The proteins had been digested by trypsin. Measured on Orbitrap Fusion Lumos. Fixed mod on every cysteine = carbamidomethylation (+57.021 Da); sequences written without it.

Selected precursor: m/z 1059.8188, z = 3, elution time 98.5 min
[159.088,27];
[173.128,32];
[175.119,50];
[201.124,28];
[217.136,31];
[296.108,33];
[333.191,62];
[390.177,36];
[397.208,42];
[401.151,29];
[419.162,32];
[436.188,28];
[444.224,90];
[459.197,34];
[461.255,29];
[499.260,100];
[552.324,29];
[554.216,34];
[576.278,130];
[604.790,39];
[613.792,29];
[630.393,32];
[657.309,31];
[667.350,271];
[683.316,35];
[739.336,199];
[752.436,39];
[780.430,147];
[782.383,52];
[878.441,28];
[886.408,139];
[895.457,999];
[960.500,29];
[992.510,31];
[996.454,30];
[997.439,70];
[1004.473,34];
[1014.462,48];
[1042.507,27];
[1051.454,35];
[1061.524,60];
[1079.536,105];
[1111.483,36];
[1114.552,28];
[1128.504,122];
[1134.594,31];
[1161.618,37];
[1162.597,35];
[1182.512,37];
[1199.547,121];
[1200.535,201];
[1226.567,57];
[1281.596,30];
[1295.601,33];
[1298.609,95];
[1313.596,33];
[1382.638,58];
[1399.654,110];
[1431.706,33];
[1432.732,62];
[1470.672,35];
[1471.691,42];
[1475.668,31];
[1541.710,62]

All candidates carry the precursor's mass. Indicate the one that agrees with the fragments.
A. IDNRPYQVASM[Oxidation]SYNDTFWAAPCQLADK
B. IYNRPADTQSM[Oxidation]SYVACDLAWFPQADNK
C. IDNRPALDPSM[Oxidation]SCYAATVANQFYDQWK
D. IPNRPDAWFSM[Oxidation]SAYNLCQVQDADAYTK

Answer: C

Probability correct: 0.99
Peak identities: 159.09 -> immonium W; 201.12 -> a2; 333.19 -> y2; 390.18 -> internal NQF; 397.21 -> internal PALD; 444.22 -> y3-NH3; 499.26 -> b4; 576.28 -> y4; 604.79 -> b11-H2O^2; 613.79 -> b11^2; 657.31 -> b12^2; 667.35 -> b6; 739.34 -> y5; 752.44 -> a7; 780.43 -> b7; 878.44 -> b8-NH3; 886.41 -> y6; 895.46 -> b8; 992.51 -> b9; 996.45 -> y7-H2O; 997.44 -> y7-NH3; 1014.46 -> y7; 1061.52 -> b10-H2O; 1079.54 -> b10; 1111.48 -> y8-NH3; 1128.50 -> y8; 1182.51 -> y9-NH3; 1199.55 -> y9; 1226.57 -> b11; 1281.60 -> y10-NH3; 1295.60 -> b12-H2O; 1298.61 -> y10; 1313.60 -> b12; 1382.64 -> y11-NH3; 1399.65 -> y11; 1541.71 -> y13